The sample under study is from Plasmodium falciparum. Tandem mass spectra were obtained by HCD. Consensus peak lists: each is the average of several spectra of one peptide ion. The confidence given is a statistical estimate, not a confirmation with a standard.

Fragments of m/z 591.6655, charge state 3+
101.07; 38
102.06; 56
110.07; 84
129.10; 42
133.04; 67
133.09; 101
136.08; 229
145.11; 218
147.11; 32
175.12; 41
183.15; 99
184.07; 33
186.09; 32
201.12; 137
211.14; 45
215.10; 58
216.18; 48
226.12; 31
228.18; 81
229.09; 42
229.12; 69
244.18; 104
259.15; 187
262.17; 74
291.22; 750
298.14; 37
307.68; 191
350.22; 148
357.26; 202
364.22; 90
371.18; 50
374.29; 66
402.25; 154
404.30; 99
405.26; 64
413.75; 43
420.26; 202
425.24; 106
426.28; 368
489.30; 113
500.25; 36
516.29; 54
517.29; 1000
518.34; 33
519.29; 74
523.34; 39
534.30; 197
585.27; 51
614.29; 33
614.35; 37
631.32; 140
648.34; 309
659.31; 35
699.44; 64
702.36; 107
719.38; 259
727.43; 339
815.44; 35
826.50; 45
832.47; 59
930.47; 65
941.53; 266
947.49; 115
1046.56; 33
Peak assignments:
- 102.06: E immonium
- 133.04: C(cam) immonium
- 145.11: cleaved tag
- 183.15: internal PL-CO
- 186.09: internal AN
- 201.12: internal DL-CO
- 211.14: internal PL
- 215.10: internal VD
- 216.18: a1
- 229.09: internal NN
- 229.12: internal DL
- 244.18: b1
- 291.22: y1
- 357.26: b2
- 371.18: internal IC(cam)P
- 402.25: y2-H2O
- 420.26: y2
- 425.24: internal PLVD
- 489.30: a3
- 516.29: y3-H2O
- 517.29: b3
- 534.30: y3
- 614.35: b4
- 631.32: y4-NH3
- 648.34: y4
- 699.44: a5
- 702.36: y5-NH3
- 719.38: y5
- 727.43: b5
- 815.44: y6-NH3
- 826.50: b6
- 832.47: y6
- 930.47: y7-NH3
- 941.53: b7
- 947.49: y7
- 1046.56: y8
Best candidate: (itraq4)-VIC(cam)PLVDLANNEK(itraq4)
ID confidence: 99%
Elemental formula: C72[13C]6H133N19[15N]2O23S; Protein match: Aquaglyceroporin (AQP, Q8II36); Order not fixed by the main ion series: none